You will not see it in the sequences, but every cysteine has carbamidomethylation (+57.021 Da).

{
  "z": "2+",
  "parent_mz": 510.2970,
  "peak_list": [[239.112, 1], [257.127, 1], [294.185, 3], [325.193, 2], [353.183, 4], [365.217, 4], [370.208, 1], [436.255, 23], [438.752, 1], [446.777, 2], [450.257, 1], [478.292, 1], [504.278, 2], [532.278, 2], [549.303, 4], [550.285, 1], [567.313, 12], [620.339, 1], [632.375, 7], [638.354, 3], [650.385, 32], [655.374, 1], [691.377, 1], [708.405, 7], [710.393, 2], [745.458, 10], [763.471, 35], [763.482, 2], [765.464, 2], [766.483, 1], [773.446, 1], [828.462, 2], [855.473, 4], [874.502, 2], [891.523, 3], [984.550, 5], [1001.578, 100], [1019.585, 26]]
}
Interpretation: QQIK(+86.04)AAFK (prob. 0.90)
Elemental formula: C47H78N12O13; Monoisotopic mass: 1018.5811 Da; Mass error: -1.6 ppm; Matched intensity: 52%; Bonds covered: 6 of 7; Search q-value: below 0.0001; Source protein: Annexin A7 (Anxa7, Q07076); Protein positions: 196-203; Residues the ladder does not order: F7-K8
Fragment ions: 239.11 [b2-H2O+] | 257.13 [b2+] | 294.19 [y2+] | 353.18 [b3-NH3+] | 365.22 [y3+] | 370.21 [b3+] | 436.26 [y4+] | 504.28 [int. K(+86.04)AAF] | 567.31 [b4-NH3+] | 638.35 [b5-NH3+] | 650.39 [y5+] | 655.37 [b5+] | 708.41 [b6-H2O+] | 763.47 [y6+] | 855.47 [b7-H2O+] | 874.50 [y7-NH3+] | 891.52 [y7+] | 1019.59 [p+]

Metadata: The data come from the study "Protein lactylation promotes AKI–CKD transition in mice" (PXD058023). Organism of origin: Mus musculus. Conditions of this sample: material: kidney. The enzyme used for digestion was trypsin. The instrument was timsTOF Pro. Peaks come from MaxQuant's processed lists, in which most multiply charged fragments are given as 1+.